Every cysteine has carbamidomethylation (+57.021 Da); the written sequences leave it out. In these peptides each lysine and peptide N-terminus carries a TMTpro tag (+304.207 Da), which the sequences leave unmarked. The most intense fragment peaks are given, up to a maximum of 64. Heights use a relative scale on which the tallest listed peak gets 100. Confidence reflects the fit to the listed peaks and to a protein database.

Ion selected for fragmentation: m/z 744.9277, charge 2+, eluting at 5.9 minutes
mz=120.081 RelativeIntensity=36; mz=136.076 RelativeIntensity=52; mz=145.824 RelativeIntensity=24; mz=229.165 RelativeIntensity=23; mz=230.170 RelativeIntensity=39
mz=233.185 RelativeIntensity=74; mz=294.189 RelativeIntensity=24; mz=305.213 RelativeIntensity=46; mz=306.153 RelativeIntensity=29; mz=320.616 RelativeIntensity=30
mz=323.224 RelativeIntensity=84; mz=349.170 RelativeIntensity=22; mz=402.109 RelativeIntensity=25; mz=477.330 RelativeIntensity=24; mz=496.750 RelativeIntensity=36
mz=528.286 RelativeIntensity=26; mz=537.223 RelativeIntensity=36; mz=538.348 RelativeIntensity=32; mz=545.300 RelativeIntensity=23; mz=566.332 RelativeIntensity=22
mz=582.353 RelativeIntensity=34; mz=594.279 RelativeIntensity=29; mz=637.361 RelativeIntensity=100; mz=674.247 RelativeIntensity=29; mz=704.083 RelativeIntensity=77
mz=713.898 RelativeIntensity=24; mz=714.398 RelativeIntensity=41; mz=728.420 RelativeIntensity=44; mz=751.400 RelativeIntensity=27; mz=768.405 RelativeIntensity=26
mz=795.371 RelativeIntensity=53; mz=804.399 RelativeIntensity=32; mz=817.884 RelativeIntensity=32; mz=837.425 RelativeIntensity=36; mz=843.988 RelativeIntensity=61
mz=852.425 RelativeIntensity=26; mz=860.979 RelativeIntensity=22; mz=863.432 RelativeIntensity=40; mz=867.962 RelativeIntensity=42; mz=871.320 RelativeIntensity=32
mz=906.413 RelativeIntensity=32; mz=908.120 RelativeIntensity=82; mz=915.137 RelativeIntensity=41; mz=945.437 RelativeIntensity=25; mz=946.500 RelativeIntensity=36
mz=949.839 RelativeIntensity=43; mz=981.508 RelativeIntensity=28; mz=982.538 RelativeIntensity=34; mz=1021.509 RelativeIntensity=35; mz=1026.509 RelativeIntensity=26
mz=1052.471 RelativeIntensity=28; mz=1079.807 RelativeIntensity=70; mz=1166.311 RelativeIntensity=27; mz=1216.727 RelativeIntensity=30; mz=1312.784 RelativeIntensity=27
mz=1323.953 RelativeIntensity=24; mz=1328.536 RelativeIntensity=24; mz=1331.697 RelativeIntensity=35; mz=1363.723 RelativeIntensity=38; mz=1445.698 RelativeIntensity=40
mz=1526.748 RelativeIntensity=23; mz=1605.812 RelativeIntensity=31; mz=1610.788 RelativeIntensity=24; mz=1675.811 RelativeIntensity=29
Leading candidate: unidentified
Measured neutral mass: 1487.841 Da

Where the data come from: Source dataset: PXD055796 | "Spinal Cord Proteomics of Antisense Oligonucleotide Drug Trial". The sample was obtained from Homo sapiens. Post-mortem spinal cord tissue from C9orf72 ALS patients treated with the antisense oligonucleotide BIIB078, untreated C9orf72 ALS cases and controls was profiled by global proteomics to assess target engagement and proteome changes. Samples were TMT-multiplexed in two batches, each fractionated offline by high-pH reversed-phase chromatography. Enzyme used for proteolysis: trypsin. Spectra were recorded on Orbitrap Astral using HCD fragmentation.